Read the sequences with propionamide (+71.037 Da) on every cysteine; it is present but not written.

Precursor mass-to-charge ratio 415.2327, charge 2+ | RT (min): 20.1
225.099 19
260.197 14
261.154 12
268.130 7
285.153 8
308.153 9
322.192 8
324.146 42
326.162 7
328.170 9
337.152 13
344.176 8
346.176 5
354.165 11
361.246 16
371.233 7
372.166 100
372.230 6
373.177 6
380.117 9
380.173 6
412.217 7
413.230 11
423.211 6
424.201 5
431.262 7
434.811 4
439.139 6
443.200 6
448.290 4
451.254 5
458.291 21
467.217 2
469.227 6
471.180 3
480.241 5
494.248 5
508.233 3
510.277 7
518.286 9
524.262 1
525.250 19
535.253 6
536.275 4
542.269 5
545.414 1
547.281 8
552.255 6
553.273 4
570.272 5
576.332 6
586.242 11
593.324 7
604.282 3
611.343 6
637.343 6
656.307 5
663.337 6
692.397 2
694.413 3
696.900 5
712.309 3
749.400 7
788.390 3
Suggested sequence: HSFPTLK [85%]
Bonds covered: 5 of 6
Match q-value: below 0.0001
Protein's organism: Homo sapiens
Precursor neutral mass: 828.451 Da
Stretches of unproven order: L6-K7
Labelled peaks: 225.099 -> b2, 260.197 -> y2, 344.176 -> a3, 346.176 -> internal FPT, 361.246 -> y3, 372.166 -> b3, 458.291 -> y4, 469.227 -> b4, 542.269 -> a5, 552.255 -> b5-H2O, 570.272 -> b5, 692.397 -> y6

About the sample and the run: Source species: Homo sapiens. Recorded for this sample: material: cerebral cortex; clinical group: chronic traumatic encephalopathy; extract: sarkosyl-insoluble fraction. Proteolysis was carried out with trypsin. The mass spectrometer was timsTOF Pro.